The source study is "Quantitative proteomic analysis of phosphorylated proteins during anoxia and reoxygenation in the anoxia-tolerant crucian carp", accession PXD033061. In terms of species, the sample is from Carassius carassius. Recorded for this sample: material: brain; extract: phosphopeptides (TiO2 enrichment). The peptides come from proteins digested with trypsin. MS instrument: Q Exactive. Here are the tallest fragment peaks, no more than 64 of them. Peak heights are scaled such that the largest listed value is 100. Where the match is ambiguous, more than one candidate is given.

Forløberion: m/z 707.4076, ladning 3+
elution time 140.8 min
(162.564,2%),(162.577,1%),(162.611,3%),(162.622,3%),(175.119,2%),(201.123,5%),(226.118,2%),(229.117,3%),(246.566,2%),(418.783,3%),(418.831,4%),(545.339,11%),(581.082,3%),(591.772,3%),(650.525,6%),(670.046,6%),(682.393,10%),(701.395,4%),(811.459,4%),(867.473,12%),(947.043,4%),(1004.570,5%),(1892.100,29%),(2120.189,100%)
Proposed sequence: IDIEDKIVTLLGQHSIIGR (probable)
Monoisotopic mass: 2119.2001 Da
Intensity explained: 78%
Backbone bonds with an ion: 5 of 18
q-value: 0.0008
Precursor neutral mass: 2119.201 Da
Labelled peaks: 175.119 = y1+; 201.123 = a2+; 229.117 = b2+; 545.339 = y5+; 682.393 = y6+; 701.395 = precursor-H2O+++; 867.473 = y8+; 1892.100 = y17+; 2120.189 = precursor+